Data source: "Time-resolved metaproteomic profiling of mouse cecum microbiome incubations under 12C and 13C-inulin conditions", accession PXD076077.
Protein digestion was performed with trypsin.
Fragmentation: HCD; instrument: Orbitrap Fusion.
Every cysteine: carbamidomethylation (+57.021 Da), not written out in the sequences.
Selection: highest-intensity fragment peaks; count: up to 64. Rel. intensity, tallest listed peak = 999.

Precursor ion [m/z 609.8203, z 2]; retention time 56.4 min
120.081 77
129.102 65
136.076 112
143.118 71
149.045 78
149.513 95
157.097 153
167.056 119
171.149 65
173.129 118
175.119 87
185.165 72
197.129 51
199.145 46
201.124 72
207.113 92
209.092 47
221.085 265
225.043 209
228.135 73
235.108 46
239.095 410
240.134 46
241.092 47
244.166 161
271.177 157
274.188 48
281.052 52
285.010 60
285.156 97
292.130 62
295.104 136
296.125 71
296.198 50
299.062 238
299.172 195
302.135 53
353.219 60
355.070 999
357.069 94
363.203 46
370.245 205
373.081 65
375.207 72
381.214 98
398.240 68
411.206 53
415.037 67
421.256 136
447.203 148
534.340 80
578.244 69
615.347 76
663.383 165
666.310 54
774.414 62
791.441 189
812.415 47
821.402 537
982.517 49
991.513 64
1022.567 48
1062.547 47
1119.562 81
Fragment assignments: 129.102 -> a2, 136.076 -> immonium Y, 157.097 -> b2, 228.135 -> b3, 244.166 -> y2, 285.156 -> b4, 299.172 -> GAGL internal, 370.245 -> a5, 375.207 -> y3, 398.240 -> b5, 411.206 -> y6^2+, 447.203 -> PYW internal, 578.244 -> PYWM internal, 821.402 -> y6, 991.513 -> y8, 1062.547 -> y9, 1119.562 -> y10
Suggested sequence: VGAGLPYWMPK [very strong, 99%]
Modifications: none
Calculated monoisotopic mass: 1217.6267 Da
Matched intensity: 29%
Precursor neutral mass: 1217.626 Da